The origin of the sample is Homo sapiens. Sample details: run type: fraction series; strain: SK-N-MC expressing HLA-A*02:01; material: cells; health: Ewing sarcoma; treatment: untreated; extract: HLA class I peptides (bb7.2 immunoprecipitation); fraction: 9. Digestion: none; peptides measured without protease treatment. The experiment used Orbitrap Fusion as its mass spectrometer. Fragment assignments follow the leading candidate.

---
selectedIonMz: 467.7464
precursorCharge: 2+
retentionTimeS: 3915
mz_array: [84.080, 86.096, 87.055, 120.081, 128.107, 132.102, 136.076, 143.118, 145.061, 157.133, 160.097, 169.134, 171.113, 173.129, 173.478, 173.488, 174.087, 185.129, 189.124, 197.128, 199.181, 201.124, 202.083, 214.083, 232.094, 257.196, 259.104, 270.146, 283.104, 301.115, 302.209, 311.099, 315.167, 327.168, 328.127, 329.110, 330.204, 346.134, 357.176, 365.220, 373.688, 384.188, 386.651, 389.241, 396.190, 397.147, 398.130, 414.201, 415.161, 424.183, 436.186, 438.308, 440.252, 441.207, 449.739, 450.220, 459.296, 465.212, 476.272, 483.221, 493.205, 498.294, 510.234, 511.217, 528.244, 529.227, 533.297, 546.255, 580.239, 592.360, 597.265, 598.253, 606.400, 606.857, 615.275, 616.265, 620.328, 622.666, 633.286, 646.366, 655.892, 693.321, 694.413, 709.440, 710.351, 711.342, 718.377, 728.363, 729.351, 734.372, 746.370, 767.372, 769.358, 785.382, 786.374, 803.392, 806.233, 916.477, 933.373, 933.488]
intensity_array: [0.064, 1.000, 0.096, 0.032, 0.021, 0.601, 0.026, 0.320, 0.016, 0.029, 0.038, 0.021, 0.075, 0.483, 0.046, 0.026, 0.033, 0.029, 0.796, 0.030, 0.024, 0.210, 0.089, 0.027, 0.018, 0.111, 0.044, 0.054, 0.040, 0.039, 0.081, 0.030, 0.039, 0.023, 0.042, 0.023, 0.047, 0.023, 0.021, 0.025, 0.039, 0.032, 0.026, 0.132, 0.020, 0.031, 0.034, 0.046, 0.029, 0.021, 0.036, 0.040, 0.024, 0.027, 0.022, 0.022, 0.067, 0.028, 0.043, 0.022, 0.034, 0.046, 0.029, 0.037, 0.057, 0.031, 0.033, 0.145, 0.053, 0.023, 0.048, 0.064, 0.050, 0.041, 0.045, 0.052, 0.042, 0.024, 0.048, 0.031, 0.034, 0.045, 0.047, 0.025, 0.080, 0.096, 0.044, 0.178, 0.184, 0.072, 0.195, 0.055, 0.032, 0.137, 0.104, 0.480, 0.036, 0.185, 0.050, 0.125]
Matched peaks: 132.102: y1, 189.124: y2, 302.209: y3, 389.241: y4, 476.272: y5, 533.297: y6, 620.328: y7, 734.372: y8, 201.124: b2, 315.167: b3, 546.255: b6, 633.286: b7, 746.370: b8, 803.392: b9, 171.113: y2-H2O, 384.188: b4-H2O, 441.207: b5-H2O, 528.244: b6-H2O, 529.227: b6-NH3, 615.275: b7-H2O, 616.265: b7-NH3, 728.363: b8-H2O, 729.351: b8-NH3, 785.382: b9-H2O, 173.129: a2, 718.377: a8, 145.061: internal SG, 174.087: internal NS-CO, 202.083: internal NS, 214.083: internal SGS-H2O, 232.094: internal SGS, 259.104: internal NSG, 346.134: internal NSGS, 86.096: L/I immonium, 87.055: N immonium
Top candidate: SLNSGSSLGL
Confidence: confident
Chemical formula: C38H67N11O16; Calculated monoisotopic mass: 933.4767 Da; Error: +1.6 ppm; Share of listed intensity explained: 65%; Bonds covered: 8 of 9; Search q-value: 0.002; Source protein: Ubiquitin-associated protein 2-like (UBAP2L, Q14157); Residues: 755-764